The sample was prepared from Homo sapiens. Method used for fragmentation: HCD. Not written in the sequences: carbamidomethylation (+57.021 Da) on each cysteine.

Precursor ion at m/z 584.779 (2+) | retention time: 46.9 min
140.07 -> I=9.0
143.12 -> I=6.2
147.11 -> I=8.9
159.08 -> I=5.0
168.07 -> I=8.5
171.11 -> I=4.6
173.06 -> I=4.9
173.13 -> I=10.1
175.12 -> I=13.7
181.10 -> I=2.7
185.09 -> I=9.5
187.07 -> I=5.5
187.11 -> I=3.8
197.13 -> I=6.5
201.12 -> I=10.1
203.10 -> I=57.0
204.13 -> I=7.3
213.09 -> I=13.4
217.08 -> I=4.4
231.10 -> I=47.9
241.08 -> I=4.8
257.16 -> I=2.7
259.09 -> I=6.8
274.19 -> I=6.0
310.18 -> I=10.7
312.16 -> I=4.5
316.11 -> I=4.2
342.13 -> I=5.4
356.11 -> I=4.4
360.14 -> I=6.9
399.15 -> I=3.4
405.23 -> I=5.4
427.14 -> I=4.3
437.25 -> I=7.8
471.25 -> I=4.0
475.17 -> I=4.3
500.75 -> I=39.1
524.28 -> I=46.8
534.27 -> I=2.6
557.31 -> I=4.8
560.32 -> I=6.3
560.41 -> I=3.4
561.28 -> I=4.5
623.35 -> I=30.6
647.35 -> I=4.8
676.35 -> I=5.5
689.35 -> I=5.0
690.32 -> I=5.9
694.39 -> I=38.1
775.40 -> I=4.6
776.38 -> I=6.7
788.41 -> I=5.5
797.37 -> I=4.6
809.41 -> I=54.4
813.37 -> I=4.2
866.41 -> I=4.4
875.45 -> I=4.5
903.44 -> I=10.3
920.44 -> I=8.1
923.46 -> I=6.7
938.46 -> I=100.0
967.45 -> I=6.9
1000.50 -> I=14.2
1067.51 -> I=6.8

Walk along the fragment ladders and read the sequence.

The precursor at m/z 584.779, charge 2+, has a neutral mass of 1167.543 Da.

y series, C-terminal end first, starting from the mass of water plus a proton (19.018):
y1 175.12: +156.10 = R
y2 274.19: +99.07 = V
y3 437.25: +163.06 = Y
y4 524.28: +87.03 = S
y5 623.35: +99.07 = V
y6 694.39: +71.04 = A
y7 809.41: +115.02 = D
y8 938.46: +129.05 = E
The whole peptide (MH+) lies 230.09 above the last y ion, matching tentatively E + T, or M + V, order unknown

b ladder, starting at 1.007 for a proton, read from the N-terminus:
b2 231.10: +230.09 = tentatively E + T, or M + V, order unknown
b3 360.14: +129.04 = E
b4 475.17: +115.03 = D

From these steps alone: [230.09 Da]EDAVSYVR.

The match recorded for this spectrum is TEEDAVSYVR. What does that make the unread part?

230.09 Da is TE, whose residues add up to 230.090.
Calculated mass 1167.541 Da; observed 1167.543 Da.

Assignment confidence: near certain
Explained peaks: 175.12: y1, 274.19: y2, 437.25: y3, 524.28: y4, 623.35: y5, 694.39: y6, 809.41: y7, 938.46: y8, 231.10: b2, 360.14: b3, 475.17: b4, 257.16: y2-17, 920.44: y8-18, 213.09: b2-18, 342.13: b3-18, 203.10: a2, 143.12: int AV-28, 159.08: int DA-28, 171.11: int AV, 187.07: int DA, 187.11: int VS, 241.08: int EE-18, 259.09: int EE, 316.11: int EDA